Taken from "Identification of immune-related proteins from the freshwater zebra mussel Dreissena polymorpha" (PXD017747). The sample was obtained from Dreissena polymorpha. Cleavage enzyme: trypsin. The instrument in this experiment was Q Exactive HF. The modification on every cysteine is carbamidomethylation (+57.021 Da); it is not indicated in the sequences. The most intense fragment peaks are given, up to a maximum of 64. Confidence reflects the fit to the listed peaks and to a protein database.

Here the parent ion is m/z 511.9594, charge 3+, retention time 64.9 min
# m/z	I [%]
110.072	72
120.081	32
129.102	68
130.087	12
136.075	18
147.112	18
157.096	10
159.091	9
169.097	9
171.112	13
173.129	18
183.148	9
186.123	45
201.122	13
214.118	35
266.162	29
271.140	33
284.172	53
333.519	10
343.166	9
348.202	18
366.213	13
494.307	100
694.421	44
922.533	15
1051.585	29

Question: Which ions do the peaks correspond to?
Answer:
ion	m/z
imm. H	110.072
y1-H2O	129.102
y1-NH3	130.087
y1	147.112
internal GV	157.096
b2	171.112
internal SL-CO	173.129
internal VN-CO	186.123
internal SL	201.122
internal VN	214.118
y2-H2O	266.162
internal GVN	271.140
y2	284.172
internal PLH	348.202
b4-H2O	366.213
y4	494.307
y6	694.421
y8	922.533
y9	1051.585

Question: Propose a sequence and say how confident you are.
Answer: LGVNVEEVSLPLHK
Probability correct: 0.99
Not ruled out: n/a

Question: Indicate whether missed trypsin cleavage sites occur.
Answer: No site was missed.

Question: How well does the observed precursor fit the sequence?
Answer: Referenced to the computed m/z of 511.9594, the error is +0.1 ppm.

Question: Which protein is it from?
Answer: Amidase domain-containing protein (DPMN_010355, A0A9D4S0W2), residues 323 to 336.